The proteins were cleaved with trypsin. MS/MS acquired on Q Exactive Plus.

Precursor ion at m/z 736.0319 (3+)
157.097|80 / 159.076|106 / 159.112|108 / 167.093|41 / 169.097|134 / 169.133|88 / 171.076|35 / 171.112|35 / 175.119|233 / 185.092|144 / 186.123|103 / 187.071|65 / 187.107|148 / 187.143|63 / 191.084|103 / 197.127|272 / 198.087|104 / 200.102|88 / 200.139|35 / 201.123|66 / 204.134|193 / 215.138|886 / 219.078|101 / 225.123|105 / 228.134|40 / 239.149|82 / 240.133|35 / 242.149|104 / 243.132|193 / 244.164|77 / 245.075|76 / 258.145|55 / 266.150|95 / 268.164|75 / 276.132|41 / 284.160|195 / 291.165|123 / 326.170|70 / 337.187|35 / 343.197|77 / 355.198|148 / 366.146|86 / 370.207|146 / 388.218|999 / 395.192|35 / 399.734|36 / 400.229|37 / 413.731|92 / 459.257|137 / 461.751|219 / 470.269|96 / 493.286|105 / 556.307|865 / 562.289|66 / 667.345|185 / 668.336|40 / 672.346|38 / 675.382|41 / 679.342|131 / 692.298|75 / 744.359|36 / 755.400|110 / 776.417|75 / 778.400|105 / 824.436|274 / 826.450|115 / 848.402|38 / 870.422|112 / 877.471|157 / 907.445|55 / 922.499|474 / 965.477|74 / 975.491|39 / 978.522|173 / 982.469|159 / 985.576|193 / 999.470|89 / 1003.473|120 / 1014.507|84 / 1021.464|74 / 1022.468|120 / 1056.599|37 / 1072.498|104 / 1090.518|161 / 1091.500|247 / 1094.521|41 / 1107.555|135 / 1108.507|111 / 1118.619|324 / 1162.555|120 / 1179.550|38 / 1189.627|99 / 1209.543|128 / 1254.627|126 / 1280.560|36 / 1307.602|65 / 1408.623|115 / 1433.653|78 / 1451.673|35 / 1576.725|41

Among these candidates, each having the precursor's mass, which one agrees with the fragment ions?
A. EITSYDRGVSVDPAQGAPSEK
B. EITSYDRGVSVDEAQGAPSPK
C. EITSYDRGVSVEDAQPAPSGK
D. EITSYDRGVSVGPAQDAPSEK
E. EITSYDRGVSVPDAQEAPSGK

Chosen: C (EITSYDRGVSVEDAQPAPSGK). Looking at matched b and y ions, we get 4 for A, 8 for B, 12 for C, 4 for D and 8 for E.

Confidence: very likely, 90%
Assigned peaks:
157.097 → int. GV
159.076 → int. DA-CO
169.097 → int. PA
185.092 → int. PS
186.123 → y2-H2O
187.071 → int. DA
187.107 → y2-NH3
200.102 → int. AQ
204.134 → y2
215.138 → a2
225.123 → b2-H2O
243.132 → b2
245.075 → int. ED
266.150 → int. PAP
291.165 → y3
326.170 → b3-H2O
343.197 → int. GVSV
370.207 → y4-H2O
388.218 → y4
400.229 → int. RGVS
459.257 → y5
556.307 → y6
667.345 → y7-NH3
755.400 → y8
870.422 → y9
982.469 → y19++
999.470 → y10
1003.473 → b9-H2O
1021.464 → b20-H2O++
1090.518 → b10-H2O
1091.500 → b10-NH3
1108.507 → b10
1433.653 → b13-H2O
1451.673 → b13